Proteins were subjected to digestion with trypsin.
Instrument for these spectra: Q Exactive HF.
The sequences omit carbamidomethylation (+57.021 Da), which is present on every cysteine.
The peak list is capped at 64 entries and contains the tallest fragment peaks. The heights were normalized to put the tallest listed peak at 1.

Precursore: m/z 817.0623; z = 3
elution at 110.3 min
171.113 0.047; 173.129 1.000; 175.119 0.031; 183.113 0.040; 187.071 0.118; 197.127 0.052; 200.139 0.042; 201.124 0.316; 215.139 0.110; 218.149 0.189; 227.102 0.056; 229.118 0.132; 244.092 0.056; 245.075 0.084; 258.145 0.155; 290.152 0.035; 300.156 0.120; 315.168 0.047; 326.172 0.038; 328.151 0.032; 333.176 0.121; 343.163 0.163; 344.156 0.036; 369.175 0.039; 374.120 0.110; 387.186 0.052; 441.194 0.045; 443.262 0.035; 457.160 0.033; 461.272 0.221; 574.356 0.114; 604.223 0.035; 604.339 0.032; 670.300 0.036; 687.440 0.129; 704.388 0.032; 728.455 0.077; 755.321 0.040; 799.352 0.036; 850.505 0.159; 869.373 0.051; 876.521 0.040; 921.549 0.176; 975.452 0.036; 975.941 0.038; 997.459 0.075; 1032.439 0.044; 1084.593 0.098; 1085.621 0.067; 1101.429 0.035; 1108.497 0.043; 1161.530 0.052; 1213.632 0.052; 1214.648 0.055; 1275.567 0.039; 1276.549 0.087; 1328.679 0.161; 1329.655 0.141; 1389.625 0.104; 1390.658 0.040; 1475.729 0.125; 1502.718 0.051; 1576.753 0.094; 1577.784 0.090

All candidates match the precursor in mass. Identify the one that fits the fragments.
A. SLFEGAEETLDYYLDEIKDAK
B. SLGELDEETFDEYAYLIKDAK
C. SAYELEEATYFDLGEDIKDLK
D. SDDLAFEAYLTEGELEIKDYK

B: SLGELDEETFDEYAYLIKDAK. How many b and y ions does each candidate match? 5 for A, 15 for B, 0 for C and 0 for D.

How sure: firm, 99%
Fragment annotation: 171.113 (int. LG) | 173.129 (a2) | 183.113 (b2-H2O) | 187.071 (int. GE) | 200.139 (y2-H2O) | 201.124 (b2) | 218.149 (y2) | 229.118 (int. LD) | 245.075 (int. DE) | 258.145 (b3) | 300.156 (int. LGE) | 315.168 (y3-H2O) | 333.176 (y3) | 369.175 (b4-H2O) | 374.120 (int. DEE) | 387.186 (b4) | 443.262 (y4-H2O) | 461.272 (y4) | 574.356 (y5) | 687.440 (y6) | 850.505 (y7) | 921.549 (y8) | 975.452 (y16^2) | 1084.593 (y9) | 1213.632 (y10) | 1328.679 (y11) | 1475.729 (y12)